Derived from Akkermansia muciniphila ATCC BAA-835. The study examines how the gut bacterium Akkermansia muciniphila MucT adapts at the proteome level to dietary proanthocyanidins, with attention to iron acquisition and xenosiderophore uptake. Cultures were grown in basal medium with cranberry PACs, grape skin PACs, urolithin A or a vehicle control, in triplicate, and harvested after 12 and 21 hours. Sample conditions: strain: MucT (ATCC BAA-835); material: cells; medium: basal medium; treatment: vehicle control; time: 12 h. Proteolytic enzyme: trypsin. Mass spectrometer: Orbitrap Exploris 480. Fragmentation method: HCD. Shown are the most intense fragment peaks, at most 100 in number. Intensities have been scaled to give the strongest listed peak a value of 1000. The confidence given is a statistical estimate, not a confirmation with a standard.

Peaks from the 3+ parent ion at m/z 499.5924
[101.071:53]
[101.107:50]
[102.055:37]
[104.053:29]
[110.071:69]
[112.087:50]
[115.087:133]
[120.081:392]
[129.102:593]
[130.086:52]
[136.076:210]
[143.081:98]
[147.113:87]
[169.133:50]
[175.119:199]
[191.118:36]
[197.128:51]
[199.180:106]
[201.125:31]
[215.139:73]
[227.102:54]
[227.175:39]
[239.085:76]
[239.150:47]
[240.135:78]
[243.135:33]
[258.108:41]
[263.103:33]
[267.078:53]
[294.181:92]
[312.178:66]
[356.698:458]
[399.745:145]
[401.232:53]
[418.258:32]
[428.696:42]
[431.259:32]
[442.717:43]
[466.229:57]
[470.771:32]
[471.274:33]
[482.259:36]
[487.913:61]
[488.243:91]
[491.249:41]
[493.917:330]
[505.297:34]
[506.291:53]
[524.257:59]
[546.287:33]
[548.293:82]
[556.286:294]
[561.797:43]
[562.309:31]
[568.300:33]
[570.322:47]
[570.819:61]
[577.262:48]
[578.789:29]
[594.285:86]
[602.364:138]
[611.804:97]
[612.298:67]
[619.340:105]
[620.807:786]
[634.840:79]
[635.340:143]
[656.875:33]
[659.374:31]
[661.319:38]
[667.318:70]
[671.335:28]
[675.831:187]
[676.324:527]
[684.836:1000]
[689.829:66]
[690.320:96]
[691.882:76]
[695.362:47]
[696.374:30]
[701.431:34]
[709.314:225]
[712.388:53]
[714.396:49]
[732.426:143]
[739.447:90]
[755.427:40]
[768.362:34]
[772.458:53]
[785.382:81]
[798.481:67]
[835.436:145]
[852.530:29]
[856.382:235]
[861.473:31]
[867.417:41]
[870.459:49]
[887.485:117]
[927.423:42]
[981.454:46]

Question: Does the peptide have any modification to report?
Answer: None.

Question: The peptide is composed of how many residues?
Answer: It has 12 residues.

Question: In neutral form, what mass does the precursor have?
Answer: The calculation (m/z − 1.00728) × 3 returns 1495.755 Da.

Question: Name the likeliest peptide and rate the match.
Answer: KQELNGDFFSRR
Match confidence: 0.99

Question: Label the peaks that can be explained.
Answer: [(101.07, "imm Q"), (101.11, "a_1"), (102.06, "imm E"), (112.09, "imm R-17"), (120.08, "b_2-18(2+)"), (175.12, "y_1"), (215.14, "internal EL-28"), (239.15, "b_2-18"), (240.14, "b_2-17"), (243.14, "internal EL"), (258.11, "internal QE"), (263.10, "internal DF"), (356.70, "y_5(2+)"), (442.72, "y_7(2+)"), (482.26, "b_4-17"), (493.92, "precursor-17(3+)"), (548.29, "y_4-17"), (556.29, "y_9(2+)"), (611.80, "y_10-18(2+)"), (612.30, "y_10-17(2+)"), (620.81, "y_10(2+)"), (675.83, "y_11-18(2+)"), (676.32, "y_11-17(2+)"), (684.84, "y_11(2+)"), (695.36, "y_5-17"), (712.39, "y_5"), (785.38, "b_7"), (867.42, "y_7-17"), (981.45, "y_8-17")]
Probably mixed in: YCINSASLK, 2+, precursor 499.75. Ions: y_1 147.11, b_2 267.08, y_5 505.30, y_6 619.34, y_7 732.43, y_8 835.44